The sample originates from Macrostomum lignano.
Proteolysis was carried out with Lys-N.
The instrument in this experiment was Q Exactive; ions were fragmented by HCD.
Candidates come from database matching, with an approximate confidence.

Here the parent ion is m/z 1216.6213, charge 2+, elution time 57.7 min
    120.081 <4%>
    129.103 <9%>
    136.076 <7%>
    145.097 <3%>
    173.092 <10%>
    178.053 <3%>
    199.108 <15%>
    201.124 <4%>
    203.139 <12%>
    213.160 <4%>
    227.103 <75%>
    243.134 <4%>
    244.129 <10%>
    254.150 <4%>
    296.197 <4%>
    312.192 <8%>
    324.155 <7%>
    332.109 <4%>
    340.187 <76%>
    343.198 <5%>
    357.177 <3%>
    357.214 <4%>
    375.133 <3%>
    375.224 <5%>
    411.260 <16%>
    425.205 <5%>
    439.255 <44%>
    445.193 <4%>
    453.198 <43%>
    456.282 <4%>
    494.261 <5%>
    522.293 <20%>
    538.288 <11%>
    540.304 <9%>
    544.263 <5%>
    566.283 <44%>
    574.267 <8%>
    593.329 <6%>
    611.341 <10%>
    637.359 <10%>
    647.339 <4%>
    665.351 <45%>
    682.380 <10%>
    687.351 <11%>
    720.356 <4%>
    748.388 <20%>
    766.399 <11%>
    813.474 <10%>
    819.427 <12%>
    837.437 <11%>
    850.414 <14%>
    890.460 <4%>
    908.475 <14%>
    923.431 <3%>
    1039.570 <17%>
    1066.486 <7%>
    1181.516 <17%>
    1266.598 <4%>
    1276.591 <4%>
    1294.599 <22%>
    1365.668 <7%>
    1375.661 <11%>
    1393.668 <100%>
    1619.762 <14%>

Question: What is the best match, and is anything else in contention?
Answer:
  KAMQDLYSEDLVPEPELVTAAL	0.99

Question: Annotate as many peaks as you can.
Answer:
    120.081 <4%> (?)
    129.103 <9%> (?)
    136.076 <7%> (Y immonium)
    145.097 <3%> (?)
    173.092 <10%> (?)
    178.053 <3%> (?)
    199.108 <15%> (?)
    201.124 <4%> (?)
    203.139 <12%> (y2)
    213.160 <4%> (?)
    227.103 <75%> (?)
    243.134 <4%> (?)
    244.129 <10%> (internal TAA)
    254.150 <4%> (?)
    296.197 <4%> (?)
    312.192 <8%> (?)
    324.155 <7%> (internal PEP)
    332.109 <4%> (internal SED)
    340.187 <76%> (internal PEL)
    343.198 <5%> (internal VTAA)
    357.177 <3%> (internal QDL)
    357.214 <4%> (y4-H2O)
    375.133 <3%> (internal MQD)
    375.224 <5%> (y4)
    411.260 <16%> (?)
    425.205 <5%> (?)
    439.255 <44%> (internal LVPE)
    445.193 <4%> (internal SEDL)
    453.198 <43%> (internal PEPE)
    456.282 <4%> (y5-H2O)
    494.261 <5%> (?)
    522.293 <20%> (?)
    538.288 <11%> (?)
    540.304 <9%> (internal PELVT)
    544.263 <5%> (?)
    566.283 <44%> (internal PEPEL)
    574.267 <8%> (b5)
    593.329 <6%> (?)
    611.341 <10%> (internal PELVTA)
    637.359 <10%> (?)
    647.339 <4%> (?)
    665.351 <45%> (internal PEPELV)
    682.380 <10%> (?)
    687.351 <11%> (b6)
    720.356 <4%> (?)
    748.388 <20%> (?)
    766.399 <11%> (?)
    813.474 <10%> (y8)
    819.427 <12%> (?)
    837.437 <11%> (?)
    850.414 <14%> (b7)
    890.460 <4%> (?)
    908.475 <14%> (?)
    923.431 <3%> (b16(2+))
    1039.570 <17%> (y10)
    1066.486 <7%> (b9)
    1181.516 <17%> (b10)
    1266.598 <4%> (a11)
    1276.591 <4%> (b11-H2O)
    1294.599 <22%> (b11)
    1365.668 <7%> (a12)
    1375.661 <11%> (b12-H2O)
    1393.668 <100%> (b12)
    1619.762 <14%> (b14)

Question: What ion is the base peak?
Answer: At m/z 1393.668 the ion is b12, which denotes the first 12 residues (KAMQDLYSEDLV), charge 1+.